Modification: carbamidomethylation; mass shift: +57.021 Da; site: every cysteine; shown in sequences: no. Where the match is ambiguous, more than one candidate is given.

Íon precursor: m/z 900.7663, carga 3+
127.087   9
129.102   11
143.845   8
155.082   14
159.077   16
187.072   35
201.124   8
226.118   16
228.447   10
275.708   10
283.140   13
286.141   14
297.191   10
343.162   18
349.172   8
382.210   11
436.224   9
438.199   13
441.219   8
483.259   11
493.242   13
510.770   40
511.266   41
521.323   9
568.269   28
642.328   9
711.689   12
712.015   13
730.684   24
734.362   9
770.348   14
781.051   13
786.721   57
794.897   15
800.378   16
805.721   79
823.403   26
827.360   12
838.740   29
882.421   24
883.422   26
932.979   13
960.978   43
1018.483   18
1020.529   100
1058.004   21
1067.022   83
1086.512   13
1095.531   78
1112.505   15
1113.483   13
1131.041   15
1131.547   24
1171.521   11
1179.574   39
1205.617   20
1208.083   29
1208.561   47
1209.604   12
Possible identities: {"GEVGPAGPPGPKGDRGDQ[Deamidated]GDPGLPGVCR": "65%"}
Peaks accounted for: 1067.022 = y21 2+; 805.721 = y25 3+; 1095.531 = y22 2+; 1179.574 = y24 2+; 187.072 = b2; 1208.083 = y25 2+; 568.269 = b7; 1131.547 = y23 2+ M+1; 1058.004 = y21-H2O 2+; 343.162 = b4; 1018.483 = y20 2+; 159.077 = a2; 800.378 = y15 2+; 226.118 = internal GPA; 1131.041 = y23 2+; 286.141 = b3; 1086.512 = y22-H2O 2+; 493.242 = b6-H2O; 283.140 = internal GPAG

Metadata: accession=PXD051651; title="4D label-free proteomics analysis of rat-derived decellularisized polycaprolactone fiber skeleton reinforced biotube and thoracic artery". The origin of the sample is Rattus norvegicus. The study profiles the proteins in two decellularized rat-derived scaffolds to judge their capacity to induce vascular regeneration as vascular grafts. It compares a decellularized polycaprolactone fiber skeleton reinforced biotube with decellularized thoracic artery using label-free proteomics. The sample: material: decellularized polycaprolactone fiber reinforced biotube. Proteins were proteolysed with trypsin. Mass spectrometer: Orbitrap Fusion. Fragmentation method: HCD.